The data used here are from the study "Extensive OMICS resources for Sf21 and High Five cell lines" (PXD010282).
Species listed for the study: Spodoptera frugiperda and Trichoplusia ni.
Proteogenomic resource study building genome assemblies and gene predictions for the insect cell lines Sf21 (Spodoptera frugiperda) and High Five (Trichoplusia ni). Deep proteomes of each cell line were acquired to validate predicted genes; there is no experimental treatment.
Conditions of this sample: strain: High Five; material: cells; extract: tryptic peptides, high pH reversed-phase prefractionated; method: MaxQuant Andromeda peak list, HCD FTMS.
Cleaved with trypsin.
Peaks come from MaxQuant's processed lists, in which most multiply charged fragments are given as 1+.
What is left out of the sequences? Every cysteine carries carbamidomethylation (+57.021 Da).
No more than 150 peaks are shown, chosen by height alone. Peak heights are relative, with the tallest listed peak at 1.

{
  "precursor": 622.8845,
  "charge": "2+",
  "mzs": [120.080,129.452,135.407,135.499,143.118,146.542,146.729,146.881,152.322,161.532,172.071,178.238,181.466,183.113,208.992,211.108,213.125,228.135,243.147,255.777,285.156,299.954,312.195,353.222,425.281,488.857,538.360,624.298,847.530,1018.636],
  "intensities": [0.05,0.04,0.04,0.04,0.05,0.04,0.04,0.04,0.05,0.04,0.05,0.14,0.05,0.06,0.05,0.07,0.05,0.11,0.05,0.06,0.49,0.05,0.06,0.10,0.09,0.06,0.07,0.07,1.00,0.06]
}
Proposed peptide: INGLPTLILYK 90%
Calculated monoisotopic mass: 1243.7540 Da
Matched intensity: 57%
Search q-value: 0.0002
Source protein: Thioredoxin domain-containing protein 5 homolog (LOC113496860, A0A7E5VUL8)
Position in protein: 340-350
Protein's organism: Trichoplusia ni
Observed mass: 1243.754 Da
Residues whose order the peaks leave open: I1-N2, P5-K11
Fragment annotation: 172.07 is internal NG | 211.11 is b2-NH3 | 228.14 is b2 | 285.16 is b3 | 538.36 is internal PTLIL | 847.53 is y7